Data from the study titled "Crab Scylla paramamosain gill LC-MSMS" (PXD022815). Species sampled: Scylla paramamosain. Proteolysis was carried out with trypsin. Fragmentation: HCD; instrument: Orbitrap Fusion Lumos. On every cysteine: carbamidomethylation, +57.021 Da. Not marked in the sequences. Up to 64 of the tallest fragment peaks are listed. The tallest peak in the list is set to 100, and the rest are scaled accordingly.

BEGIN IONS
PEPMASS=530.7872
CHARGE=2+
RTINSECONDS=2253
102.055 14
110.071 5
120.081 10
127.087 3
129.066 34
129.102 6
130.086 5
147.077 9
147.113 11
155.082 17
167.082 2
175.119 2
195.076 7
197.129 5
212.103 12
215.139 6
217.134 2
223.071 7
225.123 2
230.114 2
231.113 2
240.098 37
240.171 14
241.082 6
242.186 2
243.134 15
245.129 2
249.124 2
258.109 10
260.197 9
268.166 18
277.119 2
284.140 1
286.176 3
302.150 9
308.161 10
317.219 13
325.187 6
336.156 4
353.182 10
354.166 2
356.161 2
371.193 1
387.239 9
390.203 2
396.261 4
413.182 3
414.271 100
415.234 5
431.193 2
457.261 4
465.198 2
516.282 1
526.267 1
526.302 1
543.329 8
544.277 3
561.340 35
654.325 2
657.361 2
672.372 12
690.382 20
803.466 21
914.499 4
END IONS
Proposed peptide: EQLEFPGIK, probability 0.99
PTMs: none | Calculated mass: 1059.5601 Da | Bond coverage: 7 of 8 | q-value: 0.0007 | Source protein: Cryptocyanin (O3P69_003807, A0AAW0UFM7) | Precursor neutral mass: 1059.560 Da
What each peak is:
414.27: y4
240.10: b2-H2O
561.34: y5
803.47: y7
690.38: y6
268.17: internal PGI
155.08: internal PG
243.13: internal LE
102.06: a1
317.22: y3
672.37: y6-H2O
147.11: y1
353.18: b3-H2O
258.11: b2
120.08: immonium F
302.15: internal FPG
260.20: y2
129.10: y1-H2O
215.14: internal LE-CO
241.08: b2-NH3
130.09: y1-NH3
415.23: internal FPGI
396.26: y4-H2O
457.26: y8-H2O²⁺
914.50: y8-NH3
127.09: internal PG-CO
354.17: b3-NH3
390.20: internal LEF
245.13: internal FP
277.12: internal EF
217.13: internal FP-CO
249.12: internal EF-CO
225.12: internal LE-H2O
431.19: internal EFPG
242.19: y2-H2O
230.11: a2
371.19: b3